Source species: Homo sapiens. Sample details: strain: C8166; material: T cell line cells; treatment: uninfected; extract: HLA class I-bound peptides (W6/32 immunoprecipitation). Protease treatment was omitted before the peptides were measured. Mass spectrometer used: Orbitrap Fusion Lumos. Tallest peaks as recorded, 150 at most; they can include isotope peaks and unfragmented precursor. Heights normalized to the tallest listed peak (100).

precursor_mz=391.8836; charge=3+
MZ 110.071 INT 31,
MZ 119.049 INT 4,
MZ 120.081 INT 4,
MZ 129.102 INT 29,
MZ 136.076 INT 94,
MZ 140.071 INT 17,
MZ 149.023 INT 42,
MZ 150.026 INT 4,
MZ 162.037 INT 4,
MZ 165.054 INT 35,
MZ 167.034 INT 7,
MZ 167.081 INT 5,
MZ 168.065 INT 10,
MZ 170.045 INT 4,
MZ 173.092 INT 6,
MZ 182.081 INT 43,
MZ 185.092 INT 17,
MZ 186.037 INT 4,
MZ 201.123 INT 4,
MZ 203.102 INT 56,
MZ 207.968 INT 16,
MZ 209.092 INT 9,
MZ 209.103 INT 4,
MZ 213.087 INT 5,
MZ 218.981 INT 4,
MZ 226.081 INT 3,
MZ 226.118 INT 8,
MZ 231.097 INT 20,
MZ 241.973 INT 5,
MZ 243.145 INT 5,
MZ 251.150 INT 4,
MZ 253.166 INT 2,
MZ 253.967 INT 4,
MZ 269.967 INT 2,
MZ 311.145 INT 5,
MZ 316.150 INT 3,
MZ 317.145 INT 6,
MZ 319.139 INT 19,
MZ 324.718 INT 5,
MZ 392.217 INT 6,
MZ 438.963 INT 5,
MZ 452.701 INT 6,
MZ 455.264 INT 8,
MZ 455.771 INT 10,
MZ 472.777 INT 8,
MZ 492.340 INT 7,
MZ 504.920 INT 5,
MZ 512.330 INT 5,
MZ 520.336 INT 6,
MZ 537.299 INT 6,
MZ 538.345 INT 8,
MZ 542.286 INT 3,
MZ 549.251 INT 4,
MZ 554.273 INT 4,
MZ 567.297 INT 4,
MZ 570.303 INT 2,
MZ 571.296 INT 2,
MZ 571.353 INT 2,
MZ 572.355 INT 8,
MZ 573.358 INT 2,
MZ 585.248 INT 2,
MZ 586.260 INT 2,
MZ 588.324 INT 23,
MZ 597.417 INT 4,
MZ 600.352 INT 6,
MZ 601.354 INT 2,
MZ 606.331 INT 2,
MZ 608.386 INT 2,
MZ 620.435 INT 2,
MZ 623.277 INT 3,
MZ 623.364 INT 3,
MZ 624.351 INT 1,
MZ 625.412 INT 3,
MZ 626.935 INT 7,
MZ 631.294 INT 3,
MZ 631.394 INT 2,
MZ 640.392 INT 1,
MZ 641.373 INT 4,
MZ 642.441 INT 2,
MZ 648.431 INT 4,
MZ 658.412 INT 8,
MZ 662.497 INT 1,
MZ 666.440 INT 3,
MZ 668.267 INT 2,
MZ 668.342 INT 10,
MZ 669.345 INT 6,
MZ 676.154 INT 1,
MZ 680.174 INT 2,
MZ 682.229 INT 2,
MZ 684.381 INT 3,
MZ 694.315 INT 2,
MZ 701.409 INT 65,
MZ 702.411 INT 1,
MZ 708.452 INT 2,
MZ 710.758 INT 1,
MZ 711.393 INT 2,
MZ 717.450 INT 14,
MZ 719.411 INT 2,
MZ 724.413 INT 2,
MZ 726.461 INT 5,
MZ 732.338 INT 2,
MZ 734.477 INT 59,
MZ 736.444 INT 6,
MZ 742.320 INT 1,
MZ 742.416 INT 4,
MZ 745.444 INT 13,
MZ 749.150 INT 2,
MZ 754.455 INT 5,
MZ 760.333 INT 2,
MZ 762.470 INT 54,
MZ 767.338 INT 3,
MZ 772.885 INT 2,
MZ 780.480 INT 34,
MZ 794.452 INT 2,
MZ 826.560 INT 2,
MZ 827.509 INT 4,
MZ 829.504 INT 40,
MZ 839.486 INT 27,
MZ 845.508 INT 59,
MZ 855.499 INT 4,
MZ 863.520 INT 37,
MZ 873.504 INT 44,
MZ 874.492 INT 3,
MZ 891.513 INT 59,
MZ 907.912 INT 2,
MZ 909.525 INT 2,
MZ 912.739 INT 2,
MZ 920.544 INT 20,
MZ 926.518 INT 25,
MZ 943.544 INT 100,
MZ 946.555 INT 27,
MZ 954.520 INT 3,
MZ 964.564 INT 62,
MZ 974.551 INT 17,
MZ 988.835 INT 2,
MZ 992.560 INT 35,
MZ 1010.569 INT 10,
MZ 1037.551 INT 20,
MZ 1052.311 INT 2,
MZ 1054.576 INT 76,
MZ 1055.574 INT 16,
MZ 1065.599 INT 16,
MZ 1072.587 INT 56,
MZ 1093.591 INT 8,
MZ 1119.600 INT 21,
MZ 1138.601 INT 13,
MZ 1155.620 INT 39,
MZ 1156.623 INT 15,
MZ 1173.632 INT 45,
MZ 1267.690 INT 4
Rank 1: TENKLRLHY
Posterior probability: 0.99
Could also be: none found
Calculated mass: 1172.6302 Da; Precursor error: -1.1 ppm; Share of listed intensity explained: 44%; Bonds covered: 8 of 8; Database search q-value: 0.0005; Precursor neutral mass: 1172.629 Da; Residues whose order the peaks leave open: none
Assignments: 182.081 = y1+; 319.139 = y2+; 588.324 = y4+; 701.409 = y5+; 829.504 = y6+; 943.544 = y7+; 1072.587 = y8+; 231.097 = b2+; 742.416 = b6+; 855.499 = b7+; 992.560 = b8+; 571.296 = y4-NH3+; 684.381 = y5-NH3+; 926.518 = y7-NH3+; 1054.576 = y8-H2O+; 213.087 = b2-H2O+; 724.413 = b6-H2O+; 974.551 = b8-H2O+; 203.102 = a2+; 317.145 = a3+; 827.509 = a7+; 964.564 = a8+; 1173.632 = parent+; 512.330 = NKLR internal; 520.336 = LRLH internal; 110.071 = Imm-H; 136.076 = Imm-Y; 702.411 = y5+ iso1; 1055.574 = y8-H2O+ iso1